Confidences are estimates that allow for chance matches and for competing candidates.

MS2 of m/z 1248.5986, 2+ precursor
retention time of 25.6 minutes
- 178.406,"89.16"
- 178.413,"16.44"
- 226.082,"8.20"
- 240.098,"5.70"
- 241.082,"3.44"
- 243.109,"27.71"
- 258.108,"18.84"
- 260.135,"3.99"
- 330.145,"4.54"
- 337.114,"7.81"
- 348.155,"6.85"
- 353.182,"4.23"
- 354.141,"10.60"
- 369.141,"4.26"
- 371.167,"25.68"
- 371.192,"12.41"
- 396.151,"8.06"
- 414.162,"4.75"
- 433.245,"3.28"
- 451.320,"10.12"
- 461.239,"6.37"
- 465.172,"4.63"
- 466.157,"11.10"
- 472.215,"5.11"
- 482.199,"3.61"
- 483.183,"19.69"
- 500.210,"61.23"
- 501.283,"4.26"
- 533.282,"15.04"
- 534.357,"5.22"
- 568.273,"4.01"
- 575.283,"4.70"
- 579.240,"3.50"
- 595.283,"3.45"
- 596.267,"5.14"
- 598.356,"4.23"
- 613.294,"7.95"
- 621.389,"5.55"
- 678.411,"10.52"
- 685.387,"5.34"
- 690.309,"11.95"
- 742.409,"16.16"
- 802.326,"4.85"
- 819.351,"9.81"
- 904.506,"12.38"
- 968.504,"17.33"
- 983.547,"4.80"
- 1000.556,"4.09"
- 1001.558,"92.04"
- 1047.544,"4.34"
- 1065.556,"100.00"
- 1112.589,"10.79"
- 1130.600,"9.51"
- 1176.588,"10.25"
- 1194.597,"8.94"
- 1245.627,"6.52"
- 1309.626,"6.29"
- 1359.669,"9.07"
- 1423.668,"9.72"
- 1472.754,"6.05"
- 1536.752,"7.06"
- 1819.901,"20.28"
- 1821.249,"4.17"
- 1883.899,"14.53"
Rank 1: NQQEIPSYLNDEPPEGSM[Oxidation]K[TMTpro]
Estimated confidence: near certain
Modifications: oxidation on M18 and a TMTpro tag on K19; Precursor error: +0.6 ppm; Matched intensity: 74%; Neutral mass: 2495.183 Da
What each peak is: [(226.082, "b2-NH3"), (240.098, "internal-QE-H2O"), (243.109, "b2"), (258.108, "internal-QE"), (330.145, "internal-PSY-H2O"), (348.155, "internal-PSY"), (353.182, "internal-QEI-H2O"), (354.141, "b3-NH3"), (371.167, "b3"), (371.192, "internal-QEI"), (451.320, "y1"), (461.239, "internal-IPSY"), (472.215, "a4"), (482.199, "b4-H2O"), (483.183, "b4-NH3"), (500.210, "b4"), (534.357, "y2-CH4SO"), (575.283, "internal-PSYLN"), (595.283, "b5-H2O"), (596.267, "b5-NH3"), (598.356, "y2"), (613.294, "b5"), (621.389, "y3-CH4SO"), (678.411, "y4-CH4SO"), (685.387, "y3"), (690.309, "internal-PSYLND"), (742.409, "y4"), (904.506, "y6-CH4SO"), (968.504, "y6"), (1001.558, "y7-CH4SO"), (1047.544, "y7-H2O"), (1065.556, "y7"), (1130.600, "y8-CH4SO"), (1176.588, "y8-H2O"), (1194.597, "y8"), (1245.627, "y9-CH4SO"), (1309.626, "y9"), (1359.669, "y10-CH4SO"), (1423.668, "y10"), (1472.754, "y11-CH4SO"), (1536.752, "y11"), (1819.901, "y14-CH4SO"), (1883.899, "y14")]

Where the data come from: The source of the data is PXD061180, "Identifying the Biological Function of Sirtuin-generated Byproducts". The biological source of the sample is Homo sapiens. Recorded for this sample: strain: HCT116; material: cell lysate; extract: soluble fraction after 48-58 °C heat gradient; multiplexed treatments: water control, O-acetyl-ADP-ribose, ADP-ribose, nicotinamide, NAD, AMP (1 mM each). The digesting enzyme was trypsin. Precursors were fragmented using HCD; instrument: Orbitrap Fusion Lumos.